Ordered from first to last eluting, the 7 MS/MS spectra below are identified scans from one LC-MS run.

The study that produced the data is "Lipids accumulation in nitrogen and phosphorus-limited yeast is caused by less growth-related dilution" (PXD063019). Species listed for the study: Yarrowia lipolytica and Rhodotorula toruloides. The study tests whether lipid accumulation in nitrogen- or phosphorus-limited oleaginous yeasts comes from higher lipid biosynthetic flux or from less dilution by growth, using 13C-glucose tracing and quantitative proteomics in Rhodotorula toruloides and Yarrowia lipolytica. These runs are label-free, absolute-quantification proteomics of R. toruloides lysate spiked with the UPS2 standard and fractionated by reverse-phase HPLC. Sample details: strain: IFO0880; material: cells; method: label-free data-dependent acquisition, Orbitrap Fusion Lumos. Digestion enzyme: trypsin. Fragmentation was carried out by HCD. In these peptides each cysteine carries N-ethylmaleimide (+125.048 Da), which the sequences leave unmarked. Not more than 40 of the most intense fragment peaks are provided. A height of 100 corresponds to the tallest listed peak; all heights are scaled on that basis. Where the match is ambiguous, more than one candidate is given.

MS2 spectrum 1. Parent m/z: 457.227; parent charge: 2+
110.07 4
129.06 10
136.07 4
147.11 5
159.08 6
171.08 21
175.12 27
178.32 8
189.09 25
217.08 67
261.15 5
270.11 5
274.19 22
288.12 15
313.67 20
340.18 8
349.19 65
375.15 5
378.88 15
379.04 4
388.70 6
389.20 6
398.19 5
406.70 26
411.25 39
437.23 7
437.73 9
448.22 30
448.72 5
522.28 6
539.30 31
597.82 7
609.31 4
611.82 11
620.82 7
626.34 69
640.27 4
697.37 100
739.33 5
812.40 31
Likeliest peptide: TDASQHVR (confidence 99%)
Share of listed intensity explained: 83%
Ion assignments: 110.07 -> Imm-H; 159.08 -> AS internal; 175.12 -> y1; 189.09 -> a2; 217.08 -> b2; 270.11 -> b3-H2O; 274.19 -> y2; 288.12 -> b3; 313.67 -> y5^2; 340.18 -> y6-H2O^2; 349.19 -> y6^2; 375.15 -> b4; 398.19 -> y7-NH3^2; 406.70 -> y7^2; 411.25 -> y3; 448.22 -> precursor-H2O^2; 448.72 -> precursor-NH3^2; 522.28 -> y4-NH3; 539.30 -> y4; 609.31 -> y5-NH3; 626.34 -> y5; 640.27 -> b6; 697.37 -> y6; 739.33 -> b7; 812.40 -> y7

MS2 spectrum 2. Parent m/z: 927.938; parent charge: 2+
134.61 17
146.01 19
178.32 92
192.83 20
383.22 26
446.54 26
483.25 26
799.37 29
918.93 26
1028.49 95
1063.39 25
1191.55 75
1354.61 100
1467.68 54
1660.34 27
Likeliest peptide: SAAGTLYYTQSNSQHAR (confidence 90%)
Share of listed intensity explained: 66%
Ion assignments: 383.22 -> y3; 483.25 -> b6-H2O; 799.37 -> y7; 918.93 -> precursor-H2O^2; 1028.49 -> y9; 1191.55 -> y10; 1354.61 -> y11; 1467.68 -> y12

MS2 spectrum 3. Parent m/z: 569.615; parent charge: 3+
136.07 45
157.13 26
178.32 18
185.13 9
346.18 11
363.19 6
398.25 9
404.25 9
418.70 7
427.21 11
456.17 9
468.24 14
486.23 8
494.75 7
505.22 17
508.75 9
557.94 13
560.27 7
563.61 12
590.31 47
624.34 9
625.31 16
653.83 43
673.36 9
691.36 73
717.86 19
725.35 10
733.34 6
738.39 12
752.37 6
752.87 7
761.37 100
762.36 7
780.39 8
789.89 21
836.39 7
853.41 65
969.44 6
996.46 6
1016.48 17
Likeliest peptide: GALRPENDYTGEGTVK (confidence 99%)
Share of listed intensity explained: 58%
Ion assignments: 136.07 -> Imm-Y; 157.13 -> AL-CO internal; 185.13 -> AL internal; 346.18 -> y7^2; 398.25 -> b4; 404.25 -> y4; 418.70 -> b8-NH3^2; 427.21 -> b8^2; 456.17 -> PEND internal; 508.75 -> b9^2; 563.61 -> precursor-H2O^3; 590.31 -> y6; 624.34 -> b6; 673.36 -> y7-H2O; 691.36 -> y7; 733.34 -> y13^2; 738.39 -> b7; 789.89 -> y14^2; 836.39 -> b8-NH3; 853.41 -> b8; 969.44 -> y9; 1016.48 -> b9

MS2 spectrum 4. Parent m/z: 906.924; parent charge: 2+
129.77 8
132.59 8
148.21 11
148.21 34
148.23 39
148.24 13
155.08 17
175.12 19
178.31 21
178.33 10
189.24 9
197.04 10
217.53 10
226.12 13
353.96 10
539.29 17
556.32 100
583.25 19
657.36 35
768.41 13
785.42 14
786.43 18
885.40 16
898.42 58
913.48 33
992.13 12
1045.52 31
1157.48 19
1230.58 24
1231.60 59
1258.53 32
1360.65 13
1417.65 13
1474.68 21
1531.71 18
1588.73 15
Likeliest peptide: PGAGGGGEWMQQTPGGGLR (confidence 90%)
Share of listed intensity explained: 36%
Ion assignments: 155.08 -> b2; 175.12 -> y1; 226.12 -> b3; 539.29 -> y6-NH3; 556.32 -> y6; 583.25 -> b8; 657.36 -> y7; 785.42 -> y8; 913.48 -> y9; 1230.58 -> y11

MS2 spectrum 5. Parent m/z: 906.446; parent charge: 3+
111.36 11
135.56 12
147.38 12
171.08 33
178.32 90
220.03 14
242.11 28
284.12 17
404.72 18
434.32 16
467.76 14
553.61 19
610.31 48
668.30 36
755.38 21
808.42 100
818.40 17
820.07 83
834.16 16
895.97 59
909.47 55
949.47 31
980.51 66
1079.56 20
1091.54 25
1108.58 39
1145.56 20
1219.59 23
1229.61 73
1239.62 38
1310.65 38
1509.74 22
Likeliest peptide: STAPADQQQPAIAQAMQATPQELGHK (confidence 90%)
Share of listed intensity explained: 69%
Protein: FGENESH: predicted gene_12.179 protein (FGENESH: predicted gene_12.179, A0A0K3CMF4)
Location: 12-37
Species: Rhodotorula toruloides
Ion assignments: 171.08 -> b2-H2O; 242.11 -> b3-H2O; 284.12 -> PAD internal; 404.72 -> y7^2; 668.30 -> PADQQQ internal; 755.38 -> y14^2; 808.42 -> y7; 820.07 -> y23^3; 895.97 -> y17^2; 909.47 -> y8; 980.51 -> y9; 1091.54 -> y10-NH3; 1108.58 -> y10; 1145.56 -> y21^2; 1229.61 -> y23^2; 1239.62 -> y11; 1310.65 -> y12; 1509.74 -> y14

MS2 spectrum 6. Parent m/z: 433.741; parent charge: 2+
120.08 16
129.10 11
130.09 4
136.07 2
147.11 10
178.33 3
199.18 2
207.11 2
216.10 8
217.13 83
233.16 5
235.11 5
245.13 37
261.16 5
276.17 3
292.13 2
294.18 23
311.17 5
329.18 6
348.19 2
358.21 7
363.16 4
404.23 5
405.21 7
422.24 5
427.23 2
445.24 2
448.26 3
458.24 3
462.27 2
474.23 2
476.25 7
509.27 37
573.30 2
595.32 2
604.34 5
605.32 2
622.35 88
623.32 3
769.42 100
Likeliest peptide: PFLSQFK (confidence 99%)
Share of listed intensity explained: 94%
Ion assignments: 120.08 -> Imm-F; 129.10 -> y1-H2O; 130.09 -> y1-NH3; 147.11 -> y1; 216.10 -> SQ internal; 217.13 -> a2; 233.16 -> FL-CO internal; 245.13 -> b2; 261.16 -> FL internal; 276.17 -> y2-H2O; 294.18 -> y2; 311.17 -> LSQ-H2O internal; 329.18 -> LSQ internal; 348.19 -> FLS internal; 358.21 -> b3; 363.16 -> SQF internal; 404.23 -> y3-H2O; 405.21 -> y3-NH3; 422.24 -> y3; 427.23 -> b4-H2O; 445.24 -> b4; 476.25 -> FLSQ internal; 509.27 -> y4; 573.30 -> b5; 604.34 -> y5-H2O; 605.32 -> y5-NH3; 622.35 -> y5; 769.42 -> y6

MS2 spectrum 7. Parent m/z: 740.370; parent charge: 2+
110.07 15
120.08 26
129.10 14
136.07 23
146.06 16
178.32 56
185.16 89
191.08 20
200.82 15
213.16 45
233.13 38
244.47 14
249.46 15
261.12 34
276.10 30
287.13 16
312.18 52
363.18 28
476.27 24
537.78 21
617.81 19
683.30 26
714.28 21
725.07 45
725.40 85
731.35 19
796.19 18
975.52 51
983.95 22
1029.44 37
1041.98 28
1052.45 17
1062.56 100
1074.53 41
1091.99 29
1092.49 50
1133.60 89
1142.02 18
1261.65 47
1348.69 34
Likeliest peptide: MSGAASSDILALTDK (confidence 99%)
Share of listed intensity explained: 34%
Ion assignments: 129.10 -> y1-H2O; 191.08 -> a2; 276.10 -> b3; 287.13 -> SGAA internal; 363.18 -> y3; 476.27 -> y4; 731.35 -> precursor-H2O^2; 975.52 -> y9; 1062.56 -> y10; 1133.60 -> y11; 1261.65 -> y13; 1348.69 -> y14